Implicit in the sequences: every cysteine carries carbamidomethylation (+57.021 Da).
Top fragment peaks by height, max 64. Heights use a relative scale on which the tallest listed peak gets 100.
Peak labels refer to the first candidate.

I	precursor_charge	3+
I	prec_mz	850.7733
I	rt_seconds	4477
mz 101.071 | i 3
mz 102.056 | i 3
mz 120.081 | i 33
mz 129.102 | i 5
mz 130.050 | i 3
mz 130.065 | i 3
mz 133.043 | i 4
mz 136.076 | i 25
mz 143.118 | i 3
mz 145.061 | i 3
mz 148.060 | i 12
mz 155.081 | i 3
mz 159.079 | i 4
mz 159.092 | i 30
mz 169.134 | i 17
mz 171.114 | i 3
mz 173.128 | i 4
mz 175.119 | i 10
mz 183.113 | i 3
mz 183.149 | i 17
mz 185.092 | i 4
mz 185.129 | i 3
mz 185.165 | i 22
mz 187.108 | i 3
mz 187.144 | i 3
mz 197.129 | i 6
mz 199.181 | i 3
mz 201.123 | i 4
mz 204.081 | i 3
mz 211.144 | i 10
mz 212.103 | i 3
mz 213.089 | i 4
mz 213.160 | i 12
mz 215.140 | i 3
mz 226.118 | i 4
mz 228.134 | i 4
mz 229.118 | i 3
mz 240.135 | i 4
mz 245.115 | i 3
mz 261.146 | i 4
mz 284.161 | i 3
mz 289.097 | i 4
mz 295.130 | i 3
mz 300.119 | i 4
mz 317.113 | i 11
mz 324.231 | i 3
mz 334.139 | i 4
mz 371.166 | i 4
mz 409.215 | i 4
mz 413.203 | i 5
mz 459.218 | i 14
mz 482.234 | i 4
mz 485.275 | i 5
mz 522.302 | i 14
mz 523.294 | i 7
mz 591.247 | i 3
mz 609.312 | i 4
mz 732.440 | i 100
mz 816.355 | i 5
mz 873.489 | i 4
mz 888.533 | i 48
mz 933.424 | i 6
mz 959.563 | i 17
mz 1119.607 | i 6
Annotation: {"175.119": "y1 +R", "409.215": "y3 +FS", "522.302": "y4 +L", "732.440": "y6 +PI", "888.533": "y8 +GV", "959.563": "y9 +A", "1119.607": "y10 +C", "213.160": "b2 +IV", "933.424": "b9", "185.165": "a2", "143.118": "GI-CO internal", "145.061": "GS internal", "169.134": "VP-CO internal", "171.114": "GI internal", "183.149": "PI-CO internal", "197.129": "VP internal", "211.144": "PI internal", "228.134": "AGV internal", "289.097": "CAG internal", "101.071": "immonium Q", "120.081": "immonium F", "133.043": "immonium C(cam)"}
Top candidate: IVFDTQGDGILGAGSCAGVPILFSR - fairly confident, 90%
PTMs: only the fixed ones | Chemical formula: C113H180N30O35S | Mass error: +1.3 ppm | Protein: Nuclear pore complex protein Nup133 (Nup133, Q8R0G9) | Order not fixed by the main ion series: I1-V2, F3-G9, I10-S15, G18-V19, P20-I21, F23-S24

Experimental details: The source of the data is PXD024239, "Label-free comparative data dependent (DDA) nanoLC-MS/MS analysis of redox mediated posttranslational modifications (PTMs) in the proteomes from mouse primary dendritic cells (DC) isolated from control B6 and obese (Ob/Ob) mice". Source organism: Mus musculus. The digestion used trypsin. These spectra were measured on Q Exactive HF.